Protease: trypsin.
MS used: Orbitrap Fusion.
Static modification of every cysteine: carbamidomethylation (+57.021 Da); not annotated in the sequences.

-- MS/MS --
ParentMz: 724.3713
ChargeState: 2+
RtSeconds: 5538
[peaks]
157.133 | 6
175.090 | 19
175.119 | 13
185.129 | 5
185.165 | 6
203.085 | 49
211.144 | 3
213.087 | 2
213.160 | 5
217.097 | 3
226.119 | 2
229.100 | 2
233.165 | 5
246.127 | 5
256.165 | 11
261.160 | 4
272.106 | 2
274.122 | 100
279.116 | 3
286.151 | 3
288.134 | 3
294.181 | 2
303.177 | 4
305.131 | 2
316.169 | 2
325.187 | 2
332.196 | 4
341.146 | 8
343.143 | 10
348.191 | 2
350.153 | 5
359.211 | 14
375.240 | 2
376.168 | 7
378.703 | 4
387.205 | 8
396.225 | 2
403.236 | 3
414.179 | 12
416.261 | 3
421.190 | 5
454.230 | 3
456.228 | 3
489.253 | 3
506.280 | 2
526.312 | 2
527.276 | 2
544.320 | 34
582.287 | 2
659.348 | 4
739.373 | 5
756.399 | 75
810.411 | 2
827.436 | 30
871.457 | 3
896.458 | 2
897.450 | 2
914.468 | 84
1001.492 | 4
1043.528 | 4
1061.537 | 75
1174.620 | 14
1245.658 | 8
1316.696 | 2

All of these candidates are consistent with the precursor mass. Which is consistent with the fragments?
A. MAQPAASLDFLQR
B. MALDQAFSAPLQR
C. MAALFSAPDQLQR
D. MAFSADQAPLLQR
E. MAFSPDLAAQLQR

It is C, MAALFSAPDQLQR. b and y ion matches: 7 for A, 7 for B, 16 for C, 8 for D and 9 for E.

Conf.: almost certain
Assignments: int. AL-CO 157.133 | a2 175.090 | y1 175.119 | int. AL 185.129 | b2 203.085 | int. PD 213.087 | int. LF-CO 233.165 | a3 246.127 | int. AAL 256.165 | int. LF 261.160 | b3 274.122 | y2-NH3 286.151 | y2 303.177 | int. ALF 332.196 | int. PDQ 341.146 | int. LFS 348.191 | a4 359.211 | y6²⁺ 378.703 | b4 387.205 | int. AALF 403.236 | y3 416.261 | int. PDQL 454.230 | y4-H2O 526.312 | y4 544.320 | int. PDQLQ 582.287 | y5 659.348 | y6-NH3 739.373 | y6 756.399 | y7-NH3 810.411 | y7 827.436 | y8-H2O 896.458 | y8-NH3 897.450 | y8 914.468 | y9-H2O 1043.528 | y9 1061.537 | y10 1174.620 | y11 1245.658 | y12 1316.696